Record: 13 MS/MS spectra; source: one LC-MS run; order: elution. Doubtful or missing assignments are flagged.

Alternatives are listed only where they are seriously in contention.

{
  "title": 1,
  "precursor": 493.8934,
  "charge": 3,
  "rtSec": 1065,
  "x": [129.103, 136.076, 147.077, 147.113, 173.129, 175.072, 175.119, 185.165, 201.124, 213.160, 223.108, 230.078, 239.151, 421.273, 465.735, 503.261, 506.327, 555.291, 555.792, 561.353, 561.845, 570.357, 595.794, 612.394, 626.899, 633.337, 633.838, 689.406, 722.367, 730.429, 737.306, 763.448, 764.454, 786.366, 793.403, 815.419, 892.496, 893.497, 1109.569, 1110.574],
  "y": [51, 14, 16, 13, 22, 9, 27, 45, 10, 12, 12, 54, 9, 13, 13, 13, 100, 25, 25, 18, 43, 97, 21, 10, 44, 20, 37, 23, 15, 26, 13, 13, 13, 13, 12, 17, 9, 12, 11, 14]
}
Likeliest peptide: SSDPYHAFYQHK (probable, 90%)
Monoisotopic mass: 1478.6579 Da; Error: +0.3 ppm; Measured neutral mass: 1478.658 Da
Explained peaks:
| m/z | ion |
|---|---|
| 147.113 | y1 |
| 722.367 | y5 |
| 793.403 | y6 |
| 465.735 | y7^2 |
| 595.794 | y9^2 |
| 175.072 | b2 |
| 129.103 | y1-H2O |
| 147.077 | a2 |
| 136.076 | imm(Y) |

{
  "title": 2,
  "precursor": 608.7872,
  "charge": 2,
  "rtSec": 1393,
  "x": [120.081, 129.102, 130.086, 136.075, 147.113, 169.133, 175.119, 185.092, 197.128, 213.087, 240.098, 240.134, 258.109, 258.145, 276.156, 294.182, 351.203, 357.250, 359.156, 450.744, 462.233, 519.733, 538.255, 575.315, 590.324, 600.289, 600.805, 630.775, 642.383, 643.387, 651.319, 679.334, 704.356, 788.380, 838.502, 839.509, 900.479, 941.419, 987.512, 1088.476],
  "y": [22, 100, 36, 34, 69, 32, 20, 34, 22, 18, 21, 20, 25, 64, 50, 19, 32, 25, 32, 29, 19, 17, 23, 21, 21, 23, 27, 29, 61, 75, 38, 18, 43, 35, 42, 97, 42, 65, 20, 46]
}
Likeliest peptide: KGFNTMFDEK (probable, 90%)
Monoisotopic mass: 1215.5594 Da; Error: +0.4 ppm; Measured neutral mass: 1215.560 Da
Explained peaks:
| m/z | ion |
|---|---|
| 147.113 | y1 |
| 276.156 | y2 |
| 538.255 | y4 |
| 1088.476 | y9 |
| 679.334 | b6 |
| 941.419 | b8 |
| 129.102 | y1-H2O |
| 130.086 | y1-NH3 |
| 258.145 | y2-H2O |
| 120.081 | imm(F) |
Likely co-fragmented peptide: ETSPVELTGER, charge 2, m/z 609.30; its peaks: y1 175.119, y4 462.233, y5 575.315, y6 704.356, y8 900.479, y9 987.512

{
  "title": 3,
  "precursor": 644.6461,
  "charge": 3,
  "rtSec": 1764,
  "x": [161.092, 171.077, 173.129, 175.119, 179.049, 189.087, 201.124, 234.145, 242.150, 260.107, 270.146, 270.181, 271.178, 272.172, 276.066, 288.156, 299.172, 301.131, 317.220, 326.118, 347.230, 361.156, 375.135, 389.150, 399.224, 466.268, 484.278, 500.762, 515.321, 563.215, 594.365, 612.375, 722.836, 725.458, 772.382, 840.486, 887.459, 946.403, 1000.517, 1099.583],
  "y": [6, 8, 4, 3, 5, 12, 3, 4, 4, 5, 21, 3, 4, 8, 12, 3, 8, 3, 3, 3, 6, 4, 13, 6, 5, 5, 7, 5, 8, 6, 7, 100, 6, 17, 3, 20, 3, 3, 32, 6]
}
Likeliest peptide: SGEKPTADC[+57.0215]VADAIVENR (possible, 60%) or FGLAVGVHNEEGRDEFR (unlikely, 5%)
The evidence is split between these peptides.
Measured neutral mass: 1930.916 Da
Explained peaks, taking the likeliest candidate:
| m/z | ion |
|---|---|
| 175.119 | y1 |
| 887.459 | y8 |
| 946.403 | b9 |
Likely co-fragmented peptide: STVC[+57.0215]DIPPTGLK, charge 2, m/z 644.33; its peaks: b2 189.087, b3 288.156, y3 317.220, y5 515.321, b5 563.215, y6 612.375, y7 725.458, y8 840.486, y9 1000.517, y10 1099.583

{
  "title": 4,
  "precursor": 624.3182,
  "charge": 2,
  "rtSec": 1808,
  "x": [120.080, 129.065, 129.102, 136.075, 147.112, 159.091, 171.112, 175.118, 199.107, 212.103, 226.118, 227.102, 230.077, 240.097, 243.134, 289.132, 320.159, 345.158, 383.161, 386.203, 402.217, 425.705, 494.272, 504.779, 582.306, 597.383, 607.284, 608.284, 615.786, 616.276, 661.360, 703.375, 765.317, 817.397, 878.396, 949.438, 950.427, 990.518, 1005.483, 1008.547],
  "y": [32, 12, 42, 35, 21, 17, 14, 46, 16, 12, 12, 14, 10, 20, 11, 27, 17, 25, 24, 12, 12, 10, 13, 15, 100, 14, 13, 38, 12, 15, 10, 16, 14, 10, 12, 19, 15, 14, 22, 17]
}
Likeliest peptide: EQSSLWIEQK (probable, 90%)
Monoisotopic mass: 1246.6194 Da; Error: +2.0 ppm; Measured neutral mass: 1246.622 Da
Explained peaks:
| m/z | ion |
|---|---|
| 147.112 | y1 |
| 703.375 | y5 |
| 990.518 | y8 |
| 129.102 | y1-H2O |
| 386.203 | y3-H2O |
| 240.097 | b2-H2O |
| 159.091 | imm(W) |

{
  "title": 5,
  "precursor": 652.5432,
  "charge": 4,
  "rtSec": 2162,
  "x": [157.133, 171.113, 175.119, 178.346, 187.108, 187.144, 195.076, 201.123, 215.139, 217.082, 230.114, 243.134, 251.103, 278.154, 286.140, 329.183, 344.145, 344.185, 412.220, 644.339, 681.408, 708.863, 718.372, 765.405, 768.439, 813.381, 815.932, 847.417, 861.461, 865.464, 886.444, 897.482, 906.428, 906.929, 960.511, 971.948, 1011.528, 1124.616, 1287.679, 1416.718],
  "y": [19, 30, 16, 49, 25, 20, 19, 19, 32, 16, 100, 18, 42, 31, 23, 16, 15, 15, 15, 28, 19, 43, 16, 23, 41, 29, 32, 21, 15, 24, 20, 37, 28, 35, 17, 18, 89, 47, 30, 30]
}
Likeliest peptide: GLDYSEMSVAYRPSHADATYDMK (probable, 90%)
Monoisotopic mass: 2606.1417 Da; Error: +0.7 ppm; Measured neutral mass: 2606.144 Da
Explained peaks:
| m/z | ion |
|---|---|
| 278.154 | y2 |
| 813.381 | y14^2 |
| 906.428 | y16^2 |
| 971.948 | y17^2 |
| 171.113 | b2 |
| 286.140 | b3 |
| 906.929 | y16^2 M+1 |

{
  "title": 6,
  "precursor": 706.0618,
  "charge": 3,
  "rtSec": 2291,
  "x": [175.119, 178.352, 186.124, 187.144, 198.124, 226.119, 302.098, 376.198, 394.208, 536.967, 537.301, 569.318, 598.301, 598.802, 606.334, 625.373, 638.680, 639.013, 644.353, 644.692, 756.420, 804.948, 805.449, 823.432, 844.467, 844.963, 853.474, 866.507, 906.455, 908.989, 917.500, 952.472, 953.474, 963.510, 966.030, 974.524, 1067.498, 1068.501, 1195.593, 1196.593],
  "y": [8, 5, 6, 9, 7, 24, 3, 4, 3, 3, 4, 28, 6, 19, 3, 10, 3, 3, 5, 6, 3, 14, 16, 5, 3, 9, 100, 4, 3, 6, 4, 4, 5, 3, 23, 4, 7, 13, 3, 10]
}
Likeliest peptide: GKPQPPFDQVRPALPALER (probable, 90%)
Monoisotopic mass: 2115.1589 Da; Error: +2.2 ppm; Measured neutral mass: 2115.164 Da
Explained peaks:
| m/z | ion |
|---|---|
| 175.119 | y1 |
| 866.507 | y8 |
| 625.373 | y11^2 |
| 756.420 | y13^2 |
| 804.948 | y14^2 |
| 853.474 | y15^2 |
| 917.500 | y16^2 |
| 966.030 | y17^2 |
| 644.353 | y17^3 |
| 186.124 | b2 |
| 844.467 | y15-H2O^2 |
| 844.963 | y15-NH3^2 |
| 908.989 | y16-NH3^2 |
| 394.208 | b4-NH3 |
| 198.124 | internal PQ-CO |
| 226.119 | internal PQ |
| 644.692 | y17^3 M+1 |
| 805.449 | y14^2 M+1 |

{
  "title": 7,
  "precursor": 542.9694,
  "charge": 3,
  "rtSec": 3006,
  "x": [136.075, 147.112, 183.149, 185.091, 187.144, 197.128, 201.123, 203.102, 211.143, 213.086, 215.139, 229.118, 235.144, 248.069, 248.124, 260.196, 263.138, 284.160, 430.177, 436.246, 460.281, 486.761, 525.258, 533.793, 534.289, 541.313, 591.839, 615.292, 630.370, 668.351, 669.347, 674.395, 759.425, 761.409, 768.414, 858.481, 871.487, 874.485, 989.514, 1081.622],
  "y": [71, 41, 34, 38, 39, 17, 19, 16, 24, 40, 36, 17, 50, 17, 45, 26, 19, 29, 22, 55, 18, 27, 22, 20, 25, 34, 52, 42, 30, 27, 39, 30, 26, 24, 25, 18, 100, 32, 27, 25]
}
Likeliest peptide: ETTITPLPHMFVIK (probable, 90%)
Monoisotopic mass: 1625.8851 Da; Error: +0.8 ppm; Measured neutral mass: 1625.886 Da
Explained peaks:
| m/z | ion |
|---|---|
| 147.112 | y1 |
| 260.196 | y2 |
| 871.487 | y7 |
| 436.246 | y7^2 |
| 1081.622 | y9 |
| 541.313 | y9^2 |
| 591.839 | y10^2 |
| 213.086 | b2-H2O |
| 486.761 | b9-H2O^2 |
| 203.102 | a2 |

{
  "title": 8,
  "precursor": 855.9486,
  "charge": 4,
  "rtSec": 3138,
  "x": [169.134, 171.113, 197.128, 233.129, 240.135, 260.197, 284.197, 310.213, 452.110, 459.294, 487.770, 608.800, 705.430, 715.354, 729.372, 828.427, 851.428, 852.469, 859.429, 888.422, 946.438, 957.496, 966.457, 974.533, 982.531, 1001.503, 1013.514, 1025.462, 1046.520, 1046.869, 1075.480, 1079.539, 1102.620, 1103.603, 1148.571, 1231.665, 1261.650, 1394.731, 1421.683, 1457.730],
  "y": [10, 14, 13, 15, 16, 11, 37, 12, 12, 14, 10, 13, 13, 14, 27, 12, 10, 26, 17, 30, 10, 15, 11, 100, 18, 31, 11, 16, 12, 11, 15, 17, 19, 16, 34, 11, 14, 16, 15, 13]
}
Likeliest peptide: LGLVEC[+57.0215]VNHGHLQPYPVLYEKPGDFVAQIK (confident, 99%)
Monoisotopic mass: 3419.7700 Da; Error: -1.4 ppm; Measured neutral mass: 3419.765 Da
Explained peaks:
| m/z | ion |
|---|---|
| 260.197 | y2 |
| 459.294 | y4 |
| 705.430 | y6 |
| 974.533 | y9 |
| 487.770 | y9^2 |
| 1102.620 | y10 |
| 1231.665 | y11 |
| 1394.731 | y12 |
| 852.469 | y15^2 |
| 982.531 | y17^2 |
| 1013.514 | y26^3 |
| 171.113 | b2 |
| 284.197 | b3 |
| 1079.539 | b10 |
| 608.800 | b11^2 |
| 1457.730 | b13 |
| 729.372 | b13^2 |
| 859.429 | b15^2 |
| 957.496 | b17^2 |
| 169.134 | internal PV-CO |
| 197.128 | internal PV |
| 310.213 | internal PVL |
Likely co-fragmented peptide: MC[+57.0215]C[+57.0215]LFINDLDAGAGR, charge 2, m/z 856.88; its peaks: b3 452.110, y9 888.422, y10 1001.503, y11 1148.571, y12 1261.650, y13 1421.683

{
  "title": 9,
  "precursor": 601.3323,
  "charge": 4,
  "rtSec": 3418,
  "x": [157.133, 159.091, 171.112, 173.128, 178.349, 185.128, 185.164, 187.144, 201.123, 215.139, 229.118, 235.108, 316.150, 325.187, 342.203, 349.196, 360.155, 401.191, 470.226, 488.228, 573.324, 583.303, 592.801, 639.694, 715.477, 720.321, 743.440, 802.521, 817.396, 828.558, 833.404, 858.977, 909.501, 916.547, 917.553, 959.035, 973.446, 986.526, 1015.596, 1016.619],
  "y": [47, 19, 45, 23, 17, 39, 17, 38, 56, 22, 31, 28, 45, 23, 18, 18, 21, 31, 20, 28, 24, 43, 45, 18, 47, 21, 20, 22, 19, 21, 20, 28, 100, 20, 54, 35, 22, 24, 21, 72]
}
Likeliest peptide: GLSDLVTDTDKASEAAILEVVKK (probable, 90%)
Monoisotopic mass: 2401.2952 Da; Error: +2.0 ppm; Measured neutral mass: 2401.300 Da
Explained peaks:
| m/z | ion |
|---|---|
| 715.477 | y6 |
| 828.558 | y7 |
| 858.977 | y16^2 |
| 909.501 | y17^2 |
| 959.035 | y18^2 |
| 639.694 | y18^3 |
| 171.112 | b2 |
| 316.150 | internal LSD |
| 342.203 | internal LEV |

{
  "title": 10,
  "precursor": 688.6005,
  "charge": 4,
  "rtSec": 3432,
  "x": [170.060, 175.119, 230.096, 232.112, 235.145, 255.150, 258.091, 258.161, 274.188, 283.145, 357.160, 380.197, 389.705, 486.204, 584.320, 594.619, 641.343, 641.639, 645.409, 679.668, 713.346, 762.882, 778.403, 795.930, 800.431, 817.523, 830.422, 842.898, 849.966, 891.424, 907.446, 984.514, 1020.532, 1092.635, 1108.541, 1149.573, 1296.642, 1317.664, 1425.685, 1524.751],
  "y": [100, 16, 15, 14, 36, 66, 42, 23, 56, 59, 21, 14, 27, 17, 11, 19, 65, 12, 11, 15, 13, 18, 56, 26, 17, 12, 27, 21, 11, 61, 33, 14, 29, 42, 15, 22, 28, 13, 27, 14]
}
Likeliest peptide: VYPEGTHFMVPWFERPIIYDVR (possible, 60%)
Measured neutral mass: 2750.373 Da
Explained peaks:
| m/z | ion |
|---|---|
| 175.119 | y1 |
| 274.188 | y2 |
| 795.930 | y12^2 |
| 984.514 | y15^2 |
| 830.422 | y20^3 |
| 1317.664 | y21-H2O^2 |
| 235.145 | a2 |

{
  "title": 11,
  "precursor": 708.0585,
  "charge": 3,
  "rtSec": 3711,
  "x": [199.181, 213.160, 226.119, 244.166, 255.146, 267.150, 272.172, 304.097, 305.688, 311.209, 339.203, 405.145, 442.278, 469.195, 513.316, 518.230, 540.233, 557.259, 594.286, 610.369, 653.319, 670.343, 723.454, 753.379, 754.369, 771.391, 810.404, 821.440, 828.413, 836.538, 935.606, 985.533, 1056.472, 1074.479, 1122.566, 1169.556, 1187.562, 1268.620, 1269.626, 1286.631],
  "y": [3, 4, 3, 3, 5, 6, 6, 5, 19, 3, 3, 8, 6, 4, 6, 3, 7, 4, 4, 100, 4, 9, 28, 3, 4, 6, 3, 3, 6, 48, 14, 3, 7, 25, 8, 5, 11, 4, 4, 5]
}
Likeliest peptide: QLEDALTGMDLVIIPAGIPR (confident, 99%)
Monoisotopic mass: 2121.1504 Da; Error: +1.6 ppm; Measured neutral mass: 2121.154 Da
Explained peaks:
| m/z | ion |
|---|---|
| 272.172 | y2 |
| 442.278 | y4 |
| 513.316 | y5 |
| 610.369 | y6 |
| 305.688 | y6^2 |
| 723.454 | y7 |
| 836.538 | y8 |
| 935.606 | y9 |
| 557.259 | b5 |
| 670.343 | b6 |
| 771.391 | b7 |
| 828.413 | b8 |
| 1074.479 | b10 |
| 1187.562 | b11 |
| 1286.631 | b12 |
| 255.146 | y2-NH3 |
| 469.195 | b4-NH3 |
| 540.233 | b5-NH3 |
| 653.319 | b6-NH3 |
| 753.379 | b7-H2O |
| 754.369 | b7-NH3 |
| 810.404 | b8-H2O |
| 1056.472 | b10-H2O |
| 1169.556 | b11-H2O |
| 1268.620 | b12-H2O |
| 213.160 | internal LV |
| 226.119 | internal PAG |
| 304.097 | internal GMD |
| 339.203 | internal IPAG |
| 405.145 | internal TGMD |
| 1269.626 | b12-H2O M+1 |

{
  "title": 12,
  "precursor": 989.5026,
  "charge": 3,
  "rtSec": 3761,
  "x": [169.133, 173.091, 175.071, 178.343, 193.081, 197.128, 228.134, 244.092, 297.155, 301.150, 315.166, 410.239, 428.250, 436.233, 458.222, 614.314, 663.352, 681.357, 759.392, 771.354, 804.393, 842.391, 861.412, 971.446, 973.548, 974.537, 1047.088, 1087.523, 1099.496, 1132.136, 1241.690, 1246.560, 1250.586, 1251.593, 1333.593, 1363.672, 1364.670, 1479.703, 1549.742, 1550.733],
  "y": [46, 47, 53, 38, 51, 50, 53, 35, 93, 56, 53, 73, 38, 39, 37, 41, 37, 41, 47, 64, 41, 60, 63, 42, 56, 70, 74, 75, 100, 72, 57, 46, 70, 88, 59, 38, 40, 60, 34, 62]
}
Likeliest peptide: QNPLIDITATLGSPVISFGAEAGYDTTSK (probable, 90%)
Monoisotopic mass: 2965.4920 Da; Error: -2.0 ppm; Measured neutral mass: 2965.486 Da
Explained peaks:
| m/z | ion |
|---|---|
| 771.354 | y7 |
| 842.391 | y8 |
| 1099.496 | y11 |
| 1246.560 | y12 |
| 1333.593 | y13 |
| 681.357 | b6 |
| 663.352 | b6-H2O |

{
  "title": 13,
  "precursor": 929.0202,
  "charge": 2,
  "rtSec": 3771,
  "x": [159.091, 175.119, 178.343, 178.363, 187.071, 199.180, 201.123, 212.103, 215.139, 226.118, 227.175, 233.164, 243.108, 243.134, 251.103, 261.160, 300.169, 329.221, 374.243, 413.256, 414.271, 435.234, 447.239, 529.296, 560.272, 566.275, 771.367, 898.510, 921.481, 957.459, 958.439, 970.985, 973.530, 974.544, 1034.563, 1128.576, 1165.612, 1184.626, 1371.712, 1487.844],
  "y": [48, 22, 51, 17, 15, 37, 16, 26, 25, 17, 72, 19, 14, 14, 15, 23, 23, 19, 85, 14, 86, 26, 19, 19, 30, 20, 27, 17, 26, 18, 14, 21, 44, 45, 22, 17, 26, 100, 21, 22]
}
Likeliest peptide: LLFLWPNPSFIDPAVK (probable, 90%)
Monoisotopic mass: 1856.0236 Da; Error: +1.2 ppm; Measured neutral mass: 1856.026 Da
Explained peaks:
| m/z | ion |
|---|---|
| 414.271 | y4 |
| 529.296 | y5 |
| 973.530 | y9 |
| 1184.626 | y11 |
| 227.175 | b2 |
| 374.243 | b3 |
| 199.180 | a2 |
| 212.103 | internal PN |
| 233.164 | internal LF-CO |
| 261.160 | internal LF |
| 300.169 | internal LW |
| 447.239 | internal FLW |
| 560.272 | internal PSFID |
| 159.091 | imm(W) |
Likely co-fragmented peptide: SYEEALMILELMPYR, charge 2, m/z 929.46; its peaks: y1 175.119, b2 251.103, y3 435.234, y4 566.275, y7 921.481, y8 1034.563, y9 1165.612

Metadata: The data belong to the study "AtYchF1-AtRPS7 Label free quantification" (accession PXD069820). Sample origin: Arabidopsis thaliana. Label-free proteomics of Arabidopsis seedlings overexpressing AtYchF1 or AtRPS7 in their respective knockdown mutant backgrounds. Lines expressing interaction-deficient mutant forms are included to assess the functional significance of the YchF1–RPS7 interaction, with Columbia wild type as a control. Enzymatic digestion was performed using trypsin. The spectra come from Orbitrap Fusion Lumos, and fragmentation was by HCD.